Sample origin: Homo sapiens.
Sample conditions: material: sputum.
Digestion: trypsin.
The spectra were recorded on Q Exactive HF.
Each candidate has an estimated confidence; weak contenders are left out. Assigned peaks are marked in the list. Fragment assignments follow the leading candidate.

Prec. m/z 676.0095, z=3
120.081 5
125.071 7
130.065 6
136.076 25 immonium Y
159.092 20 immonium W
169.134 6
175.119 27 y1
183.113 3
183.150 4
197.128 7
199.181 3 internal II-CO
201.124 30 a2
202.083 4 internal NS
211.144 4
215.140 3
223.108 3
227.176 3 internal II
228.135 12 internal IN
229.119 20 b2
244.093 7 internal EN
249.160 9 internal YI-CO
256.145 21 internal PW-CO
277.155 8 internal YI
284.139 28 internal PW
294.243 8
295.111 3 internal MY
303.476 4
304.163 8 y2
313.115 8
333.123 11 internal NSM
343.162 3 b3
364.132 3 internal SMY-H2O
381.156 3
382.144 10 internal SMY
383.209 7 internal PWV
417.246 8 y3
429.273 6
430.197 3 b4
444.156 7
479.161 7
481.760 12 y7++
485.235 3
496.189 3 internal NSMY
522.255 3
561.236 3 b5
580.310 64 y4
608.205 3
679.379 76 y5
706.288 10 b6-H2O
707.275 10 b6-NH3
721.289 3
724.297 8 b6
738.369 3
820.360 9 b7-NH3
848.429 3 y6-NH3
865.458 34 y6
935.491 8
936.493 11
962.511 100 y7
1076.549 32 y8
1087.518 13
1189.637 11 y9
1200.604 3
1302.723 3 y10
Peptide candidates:
1) VENSMYIINPWVYLER, 0.99
Modified residues: none | Chemical formula: C94H140N22O26S | Calculated monoisotopic mass: 2025.0030 Da | Share of listed intensity explained: 82% | Species: Homo sapiens | Precursor neutral mass: 2025.007 Da